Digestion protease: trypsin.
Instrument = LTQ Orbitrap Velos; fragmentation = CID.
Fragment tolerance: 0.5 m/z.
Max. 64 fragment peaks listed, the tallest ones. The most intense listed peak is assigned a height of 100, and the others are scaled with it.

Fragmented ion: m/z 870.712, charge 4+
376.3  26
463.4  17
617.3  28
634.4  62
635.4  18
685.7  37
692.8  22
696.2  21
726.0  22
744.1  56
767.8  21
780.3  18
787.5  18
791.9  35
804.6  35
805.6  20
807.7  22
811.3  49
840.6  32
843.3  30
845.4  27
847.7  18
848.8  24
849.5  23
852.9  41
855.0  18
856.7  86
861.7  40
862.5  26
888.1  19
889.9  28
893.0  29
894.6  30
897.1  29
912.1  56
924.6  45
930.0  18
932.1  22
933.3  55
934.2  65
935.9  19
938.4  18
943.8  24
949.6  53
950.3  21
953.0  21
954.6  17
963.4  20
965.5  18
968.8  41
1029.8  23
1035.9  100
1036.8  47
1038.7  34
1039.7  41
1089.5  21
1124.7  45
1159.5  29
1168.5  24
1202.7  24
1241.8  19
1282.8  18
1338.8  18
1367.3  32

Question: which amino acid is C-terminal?
Lysine (K)

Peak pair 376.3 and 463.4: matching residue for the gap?
The spacing comes out at 87.1. That corresponds to serine (S), residue mass 87.0.

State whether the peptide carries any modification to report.
Yes. Modification entry: a TMT 6/10/11-plex tag on the N-terminus, N-ethylmaleimide on C20 and a TMT 6/10/11-plex tag on K27.

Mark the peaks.
634.4 y4+, 933.3 b14++, 811.3 b11++, 924.6 b14-H2O++, 1124.7 b18++, 861.7 b12++, 804.6 y6+, 1038.7 b16++, 1367.3 b22++, 889.9 b13++, 376.3 y1+, 1202.7 y20++, 1168.5 b19++, 1089.5 b17++, 696.2 b9++, 805.6 y6+ isotope, 787.5 y6-NH3+, 635.4 y4+ isotope, 1338.8 b21++, 463.4 y2+

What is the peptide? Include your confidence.
* (tmt)-VPVLDHWWQTETGSPITASC(nem)IGLGNSK(tmt) | 99%

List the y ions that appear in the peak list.
y1, y2, y4, y6 and y20.